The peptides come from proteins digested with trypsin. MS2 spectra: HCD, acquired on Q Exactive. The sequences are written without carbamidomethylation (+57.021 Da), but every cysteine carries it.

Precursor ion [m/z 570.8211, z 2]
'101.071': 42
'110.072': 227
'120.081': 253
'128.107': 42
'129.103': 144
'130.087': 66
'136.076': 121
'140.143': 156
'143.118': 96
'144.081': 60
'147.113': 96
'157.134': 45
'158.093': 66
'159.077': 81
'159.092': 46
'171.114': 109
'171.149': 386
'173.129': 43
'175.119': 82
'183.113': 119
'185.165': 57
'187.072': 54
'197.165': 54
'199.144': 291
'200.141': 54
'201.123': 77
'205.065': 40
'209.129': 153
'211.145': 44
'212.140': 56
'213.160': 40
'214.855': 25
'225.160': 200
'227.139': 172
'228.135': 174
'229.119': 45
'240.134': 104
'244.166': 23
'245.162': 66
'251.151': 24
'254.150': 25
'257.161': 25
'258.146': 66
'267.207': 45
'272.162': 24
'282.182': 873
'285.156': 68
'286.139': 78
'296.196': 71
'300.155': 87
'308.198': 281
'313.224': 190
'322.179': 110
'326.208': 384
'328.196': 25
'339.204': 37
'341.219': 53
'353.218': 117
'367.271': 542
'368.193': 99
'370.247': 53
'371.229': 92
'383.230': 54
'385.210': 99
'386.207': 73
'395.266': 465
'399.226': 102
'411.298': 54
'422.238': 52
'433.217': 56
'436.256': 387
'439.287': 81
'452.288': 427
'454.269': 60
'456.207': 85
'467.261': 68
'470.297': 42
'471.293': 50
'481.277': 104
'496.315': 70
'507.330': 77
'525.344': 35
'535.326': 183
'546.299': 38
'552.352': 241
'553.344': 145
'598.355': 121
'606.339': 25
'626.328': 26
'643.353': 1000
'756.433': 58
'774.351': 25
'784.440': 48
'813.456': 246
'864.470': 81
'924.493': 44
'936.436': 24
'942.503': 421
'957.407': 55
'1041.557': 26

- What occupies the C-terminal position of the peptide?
  R, that is, arginine.

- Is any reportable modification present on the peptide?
  No modifications to list.

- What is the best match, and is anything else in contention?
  {"VVEGLPLSNGR": "almost certain"}

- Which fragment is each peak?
  175.119 y1+ +R, 433.217 y4+ +SNG, 546.299 y5+ +L, 643.353 y6+ +P, 322.179 y6++, 756.433 y7+ +L, 813.456 y8+ +G, 942.503 y9+ +E, 1041.557 y10+ +V, 199.144 b2+ +VV, 385.210 b4+ +EG, 158.093 y1-NH3+, 626.328 y6-NH3+, 924.493 y9-H2O+, 171.149 a2+, 286.139 int VEG, 300.155 int EGL, 399.226 int VEGL